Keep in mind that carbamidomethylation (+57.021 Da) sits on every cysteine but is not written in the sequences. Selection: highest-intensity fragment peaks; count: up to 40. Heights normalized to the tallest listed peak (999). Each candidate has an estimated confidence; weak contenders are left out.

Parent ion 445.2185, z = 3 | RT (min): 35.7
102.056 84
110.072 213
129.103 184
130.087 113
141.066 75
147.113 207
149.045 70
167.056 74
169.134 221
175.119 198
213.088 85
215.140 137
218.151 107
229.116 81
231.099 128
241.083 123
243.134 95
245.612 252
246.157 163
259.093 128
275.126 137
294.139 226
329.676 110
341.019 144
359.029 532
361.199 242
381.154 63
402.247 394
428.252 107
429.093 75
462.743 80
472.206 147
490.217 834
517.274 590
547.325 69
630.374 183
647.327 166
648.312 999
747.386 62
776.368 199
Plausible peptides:
- HHTNPVGTEWR, probability 99%
Mods: none; Error: +1.0 ppm; Intensity explained: 45%; Bonds covered: 6 of 10; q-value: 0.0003; Source protein: S-adenosyl-L-methionine-dependent tRNA 4-demethylwyosine synthase TYW1 (Tyw1, Q8BJM7); Location: 415-425; Species: Mus musculus
Annotation:
102.056 84 imm(E)
110.072 213 imm(H)
129.103 184 unassigned
130.087 113 unassigned
141.066 75 unassigned
147.113 207 unassigned
149.045 70 unassigned
167.056 74 unassigned
169.134 221 unassigned
175.119 198 y1
213.088 85 int TE-H2O
215.140 137 unassigned
218.151 107 unassigned
229.116 81 unassigned
231.099 128 int TE
241.083 123 unassigned
243.134 95 unassigned
245.612 252 b4(2+)
246.157 163 unassigned
259.093 128 unassigned
275.126 137 b2
294.139 226 b5(2+)
329.676 110 unassigned
341.019 144 unassigned
359.029 532 unassigned
361.199 242 y2
381.154 63 unassigned
402.247 394 unassigned
428.252 107 unassigned
429.093 75 unassigned
462.743 80 unassigned
472.206 147 b4-H2O
490.217 834 b4
517.274 590 unassigned
547.325 69 unassigned
630.374 183 unassigned
647.327 166 unassigned
648.312 999 y5
747.386 62 y6
776.368 199 unassigned

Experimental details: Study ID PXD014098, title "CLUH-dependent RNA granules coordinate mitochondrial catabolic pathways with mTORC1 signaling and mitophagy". Sample origin: Mus musculus. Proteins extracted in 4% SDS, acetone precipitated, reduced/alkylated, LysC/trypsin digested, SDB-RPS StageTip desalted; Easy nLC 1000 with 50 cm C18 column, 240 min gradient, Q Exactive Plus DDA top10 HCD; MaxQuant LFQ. Conditions of this sample: material: primary hepatocytes; genotype: liver-specific Cluh knockout. For digestion, trypsin was used. The spectra were recorded with HCD fragmentation.